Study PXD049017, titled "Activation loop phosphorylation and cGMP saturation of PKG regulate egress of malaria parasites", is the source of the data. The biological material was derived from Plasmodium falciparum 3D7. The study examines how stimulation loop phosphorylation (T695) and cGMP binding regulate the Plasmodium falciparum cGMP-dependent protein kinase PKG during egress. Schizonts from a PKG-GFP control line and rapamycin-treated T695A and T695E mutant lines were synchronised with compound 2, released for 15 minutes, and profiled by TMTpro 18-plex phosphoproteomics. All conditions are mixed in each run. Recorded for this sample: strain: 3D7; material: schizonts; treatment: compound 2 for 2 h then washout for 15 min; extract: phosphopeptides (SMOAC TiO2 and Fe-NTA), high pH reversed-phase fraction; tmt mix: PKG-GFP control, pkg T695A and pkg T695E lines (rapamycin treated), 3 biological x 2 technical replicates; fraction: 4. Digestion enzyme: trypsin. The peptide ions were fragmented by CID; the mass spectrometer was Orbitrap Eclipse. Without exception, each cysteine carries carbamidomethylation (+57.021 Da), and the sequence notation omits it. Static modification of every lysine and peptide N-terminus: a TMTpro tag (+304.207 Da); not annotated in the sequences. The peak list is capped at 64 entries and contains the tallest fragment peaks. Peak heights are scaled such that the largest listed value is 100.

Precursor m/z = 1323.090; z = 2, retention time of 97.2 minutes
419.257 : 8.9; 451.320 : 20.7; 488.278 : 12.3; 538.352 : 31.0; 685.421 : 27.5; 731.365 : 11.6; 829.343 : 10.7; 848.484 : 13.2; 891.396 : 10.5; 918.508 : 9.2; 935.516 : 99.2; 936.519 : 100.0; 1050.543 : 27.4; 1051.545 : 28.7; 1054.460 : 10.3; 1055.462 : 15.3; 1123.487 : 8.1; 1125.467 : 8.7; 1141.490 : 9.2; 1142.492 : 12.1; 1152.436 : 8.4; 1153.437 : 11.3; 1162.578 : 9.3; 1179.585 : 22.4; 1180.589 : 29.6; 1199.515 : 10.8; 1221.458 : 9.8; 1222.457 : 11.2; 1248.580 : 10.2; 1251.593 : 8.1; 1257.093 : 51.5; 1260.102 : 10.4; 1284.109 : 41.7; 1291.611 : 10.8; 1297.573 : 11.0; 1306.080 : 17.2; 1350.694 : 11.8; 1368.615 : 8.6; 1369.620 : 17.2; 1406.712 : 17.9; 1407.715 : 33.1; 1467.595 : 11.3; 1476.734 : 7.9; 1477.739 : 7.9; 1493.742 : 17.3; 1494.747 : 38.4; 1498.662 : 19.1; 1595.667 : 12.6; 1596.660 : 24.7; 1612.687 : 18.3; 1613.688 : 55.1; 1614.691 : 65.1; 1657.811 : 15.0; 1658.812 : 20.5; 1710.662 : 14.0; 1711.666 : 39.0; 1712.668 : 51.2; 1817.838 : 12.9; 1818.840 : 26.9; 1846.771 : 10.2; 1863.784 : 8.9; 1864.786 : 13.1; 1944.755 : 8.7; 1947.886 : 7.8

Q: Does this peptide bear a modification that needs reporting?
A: Yes, it is modified: phosphorylation on S2.

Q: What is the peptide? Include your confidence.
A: NS[Phospho]NECYSGGIEDSYFSK (0.99)

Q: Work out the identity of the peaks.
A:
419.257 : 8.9 b1; 451.320 : 20.7 y1; 488.278 : 12.3 b2-H3PO4; 538.352 : 31.0 y2; 685.421 : 27.5 y3; 731.365 : 11.6 b4-H3PO4; 829.343 : 10.7 b4; 848.484 : 13.2 y4; 891.396 : 10.5 b5-H3PO4; 918.508 : 9.2 ?; 935.516 : 99.2 y5; 936.519 : 100.0 y5 13C; 1050.543 : 27.4 y6; 1051.545 : 28.7 y6 13C; 1054.460 : 10.3 b6-H3PO4; 1055.462 : 15.3 ?; 1123.487 : 8.1 ?; 1125.467 : 8.7 ?; 1141.490 : 9.2 b7-H3PO4; 1142.492 : 12.1 b7-H3PO4 13C; 1152.436 : 8.4 b6; 1153.437 : 11.3 b6 13C; 1162.578 : 9.3 ?; 1179.585 : 22.4 y7; 1180.589 : 29.6 y7 13C; 1199.515 : 10.8 ?; 1221.458 : 9.8 b7-H2O; 1222.457 : 11.2 b7-H2O 13C; 1248.580 : 10.2 ?; 1251.593 : 8.1 ?; 1257.093 : 51.5 ?; 1260.102 : 10.4 ?; 1284.109 : 41.7 ?; 1291.611 : 10.8 ?; 1297.573 : 11.0 ?; 1306.080 : 17.2 ?; 1350.694 : 11.8 ?; 1368.615 : 8.6 b10-H3PO4; 1369.620 : 17.2 ?; 1406.712 : 17.9 y10; 1407.715 : 33.1 ?; 1467.595 : 11.3 ?; 1476.734 : 7.9 ?; 1477.739 : 7.9 ?; 1493.742 : 17.3 y11; 1494.747 : 38.4 ?; 1498.662 : 19.1 ?; 1595.667 : 12.6 ?; 1596.660 : 24.7 ?; 1612.687 : 18.3 b12-H3PO4; 1613.688 : 55.1 ?; 1614.691 : 65.1 ?; 1657.811 : 15.0 ?; 1658.812 : 20.5 ?; 1710.662 : 14.0 b12; 1711.666 : 39.0 ?; 1712.668 : 51.2 ?; 1817.838 : 12.9 ?; 1818.840 : 26.9 ?; 1846.771 : 10.2 ?; 1863.784 : 8.9 ?; 1864.786 : 13.1 ?; 1944.755 : 8.7 ?; 1947.886 : 7.8 ?

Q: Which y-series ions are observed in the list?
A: y1, y2, y3, y4, y5, y6, y7, y10 and y11.

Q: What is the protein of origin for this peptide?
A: Ubiquitin-like protein, putative (PF3D7_0922100, Q8I2T2), residues 709 to 725.